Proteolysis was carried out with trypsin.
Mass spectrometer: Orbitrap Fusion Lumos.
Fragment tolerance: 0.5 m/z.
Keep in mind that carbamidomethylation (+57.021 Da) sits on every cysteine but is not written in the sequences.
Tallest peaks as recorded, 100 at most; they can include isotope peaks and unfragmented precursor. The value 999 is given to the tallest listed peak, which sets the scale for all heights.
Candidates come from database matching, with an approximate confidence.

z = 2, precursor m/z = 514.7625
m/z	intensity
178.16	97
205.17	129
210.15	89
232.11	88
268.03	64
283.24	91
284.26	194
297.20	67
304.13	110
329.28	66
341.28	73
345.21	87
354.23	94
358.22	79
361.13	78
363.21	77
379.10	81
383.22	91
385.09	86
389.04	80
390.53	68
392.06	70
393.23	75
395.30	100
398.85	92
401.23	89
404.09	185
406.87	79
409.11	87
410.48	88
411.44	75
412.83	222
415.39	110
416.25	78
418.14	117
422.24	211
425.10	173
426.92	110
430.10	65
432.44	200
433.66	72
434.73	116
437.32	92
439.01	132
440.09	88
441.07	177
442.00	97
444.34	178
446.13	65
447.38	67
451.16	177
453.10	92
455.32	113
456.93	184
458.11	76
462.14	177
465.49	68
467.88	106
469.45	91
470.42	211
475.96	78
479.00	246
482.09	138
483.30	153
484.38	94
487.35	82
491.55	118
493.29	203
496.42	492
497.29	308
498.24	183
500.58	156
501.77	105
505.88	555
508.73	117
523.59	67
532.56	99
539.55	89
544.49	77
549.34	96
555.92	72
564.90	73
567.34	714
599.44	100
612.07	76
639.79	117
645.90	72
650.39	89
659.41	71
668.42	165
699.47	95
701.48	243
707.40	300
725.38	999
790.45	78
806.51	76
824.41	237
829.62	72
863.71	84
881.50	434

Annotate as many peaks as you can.
284.26 [y(2) +HK], 470.42 [y(4) +AD], 567.34 [y(5) +P], 668.42 [y(6) +T], 725.38 [y(7) +G], 363.21 [y(7)++], 824.41 [y(8) +V], 881.50 [y(9) +G], 205.17 [b(2) +FG], 304.13 [b(3) +V], 361.13 [b(4) +G], 549.34 [y(5)-H2O], 650.39 [y(6)-H2O], 806.51 [y(8)-H2O], 505.88 [precursor-H2O++]

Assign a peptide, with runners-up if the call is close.
FGVGTPADHK
Confidence in the match: very strong, 99%